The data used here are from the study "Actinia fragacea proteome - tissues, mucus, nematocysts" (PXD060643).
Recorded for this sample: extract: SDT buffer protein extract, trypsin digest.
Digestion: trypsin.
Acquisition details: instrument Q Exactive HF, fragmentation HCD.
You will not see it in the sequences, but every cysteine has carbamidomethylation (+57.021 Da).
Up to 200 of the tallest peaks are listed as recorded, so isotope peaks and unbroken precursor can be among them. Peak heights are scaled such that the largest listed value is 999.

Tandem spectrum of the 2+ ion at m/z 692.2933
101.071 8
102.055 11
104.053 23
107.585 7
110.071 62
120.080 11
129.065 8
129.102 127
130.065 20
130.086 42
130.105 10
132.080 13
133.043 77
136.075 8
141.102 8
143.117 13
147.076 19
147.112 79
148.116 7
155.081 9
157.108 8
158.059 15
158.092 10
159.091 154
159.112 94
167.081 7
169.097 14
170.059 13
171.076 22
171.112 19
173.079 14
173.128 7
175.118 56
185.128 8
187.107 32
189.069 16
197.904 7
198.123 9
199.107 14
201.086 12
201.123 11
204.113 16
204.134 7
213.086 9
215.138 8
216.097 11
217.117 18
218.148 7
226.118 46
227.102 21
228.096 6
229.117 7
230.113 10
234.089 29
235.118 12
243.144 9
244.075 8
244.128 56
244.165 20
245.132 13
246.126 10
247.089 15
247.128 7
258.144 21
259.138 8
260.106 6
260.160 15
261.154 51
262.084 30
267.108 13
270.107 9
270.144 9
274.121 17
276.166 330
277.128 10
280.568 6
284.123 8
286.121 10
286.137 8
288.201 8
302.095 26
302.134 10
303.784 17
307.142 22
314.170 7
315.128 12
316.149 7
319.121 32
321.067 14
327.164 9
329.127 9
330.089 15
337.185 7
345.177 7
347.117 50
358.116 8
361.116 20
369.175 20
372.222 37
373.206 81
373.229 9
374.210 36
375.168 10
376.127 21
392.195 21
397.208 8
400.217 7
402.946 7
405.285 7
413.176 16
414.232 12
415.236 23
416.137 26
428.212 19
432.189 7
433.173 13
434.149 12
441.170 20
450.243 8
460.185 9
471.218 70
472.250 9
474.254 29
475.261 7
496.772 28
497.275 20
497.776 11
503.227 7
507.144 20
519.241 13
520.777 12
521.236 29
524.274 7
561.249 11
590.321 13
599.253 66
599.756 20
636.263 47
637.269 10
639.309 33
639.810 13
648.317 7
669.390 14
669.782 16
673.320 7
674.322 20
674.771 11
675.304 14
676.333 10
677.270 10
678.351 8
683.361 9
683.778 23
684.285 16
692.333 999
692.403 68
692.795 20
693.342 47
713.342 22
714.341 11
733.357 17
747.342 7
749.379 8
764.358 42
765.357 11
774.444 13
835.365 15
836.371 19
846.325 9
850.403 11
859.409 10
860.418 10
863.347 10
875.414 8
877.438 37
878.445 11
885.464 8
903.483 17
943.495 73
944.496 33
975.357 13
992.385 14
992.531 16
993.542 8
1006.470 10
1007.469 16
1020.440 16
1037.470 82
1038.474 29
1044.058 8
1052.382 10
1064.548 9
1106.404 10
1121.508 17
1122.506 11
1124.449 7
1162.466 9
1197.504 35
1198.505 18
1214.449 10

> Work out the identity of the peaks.
W immonium = 159.091, y(1)-H2O = 129.102, y(8) = 1037.470, y(1) = 147.112, C(cam) immonium = 133.043, y(9)^2 = 599.253, y(2)-NH3 = 244.128, y(2) = 261.154, b(2) = 347.117, y(5) = 636.263, y(6) = 764.358, y(1)-NH3 = 130.086, y(7) = 877.438, y(9) = 1197.504, a(2) = 319.121, y(8) isotope = 1038.474, y(4) = 521.236, parent-NH3^2 = 683.778, M immonium = 104.053, y(3) = 392.195, b(3) = 507.144, y(9)^2 isotope = 599.756, y(9) isotope = 1198.505, parent-NH3^2 isotope = 684.285, y(8)-NH3 = 1020.440, b(7) = 992.385, y(2)-NH3 isotope = 245.132, b(7)-NH3 = 975.357, y(8)^2 = 519.241, int CCI = 434.149, y(7) isotope = 878.445, E immonium = 102.055, y(6) isotope = 765.357, b(6) = 863.347, y(5) isotope = 637.269, y(3)-NH3 = 375.168, b(8)-NH3 = 1106.404, y(1)-H2O isotope = 130.105, b(6)-NH3 = 846.325, y(2)-H2O = 243.144, y(1) isotope = 148.116, y(4)-H2O = 503.227

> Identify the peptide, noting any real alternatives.
WCCIKDEMNK
P(correct): 0.99
Alternative assignments: none found

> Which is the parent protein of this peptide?
Melanotransferrin-like (LOC116303713, A0A6P8IS45, Actinia tenebrosa), residues 26 to 35.

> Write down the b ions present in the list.
b2, b3, b6 and b7.